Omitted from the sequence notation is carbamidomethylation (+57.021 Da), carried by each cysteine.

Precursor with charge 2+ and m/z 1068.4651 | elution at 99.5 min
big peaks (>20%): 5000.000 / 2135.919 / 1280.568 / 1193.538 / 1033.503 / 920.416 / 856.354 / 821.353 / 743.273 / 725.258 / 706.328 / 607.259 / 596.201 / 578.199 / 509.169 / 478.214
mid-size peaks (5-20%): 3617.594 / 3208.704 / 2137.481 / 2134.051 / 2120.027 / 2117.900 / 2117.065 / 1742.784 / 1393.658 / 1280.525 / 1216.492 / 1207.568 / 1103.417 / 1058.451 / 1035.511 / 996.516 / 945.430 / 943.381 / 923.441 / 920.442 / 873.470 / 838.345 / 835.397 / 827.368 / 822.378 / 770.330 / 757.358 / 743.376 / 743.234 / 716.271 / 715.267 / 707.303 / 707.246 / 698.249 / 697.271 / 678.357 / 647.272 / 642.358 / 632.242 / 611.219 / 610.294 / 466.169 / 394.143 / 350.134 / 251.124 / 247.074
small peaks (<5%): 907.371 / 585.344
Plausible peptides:
#1 DMFDSFISCIVDVESEDK - 99%
Mods: only the fixed ones
Monoisotopic mass: 2134.9075 Da
Precursor error: +3.8 ppm
Share of listed intensity explained: 68%
Bonds covered: 13 of 17
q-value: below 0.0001
Order taken from the database: D1-M2, S15-K18
Fragment annotation:
b2: 247.07
internal FDS: 350.13
b3: 394.14
y4: 478.21
b4: 509.17
b5-H2O: 578.20
b5: 596.20
y5: 607.26
y6: 706.33
b6-H2O: 725.26
b6: 743.27
y7: 821.35
b7-H2O: 838.35
b7: 856.35
y8: 920.42
b8: 943.38
y16++: 945.43
y9: 1033.50
b9: 1103.42
y10: 1193.54
b10: 1216.49
y11: 1280.57
y12: 1393.66
y15: 1742.78
precursor: 2135.92

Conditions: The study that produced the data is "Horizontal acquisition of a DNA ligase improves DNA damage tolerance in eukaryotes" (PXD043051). Derived from Adineta vaga. Sample conditions: material: whole animal soluble protein extract. Digestion protease: trypsin. What were the spectra measured on? timsTOF Pro.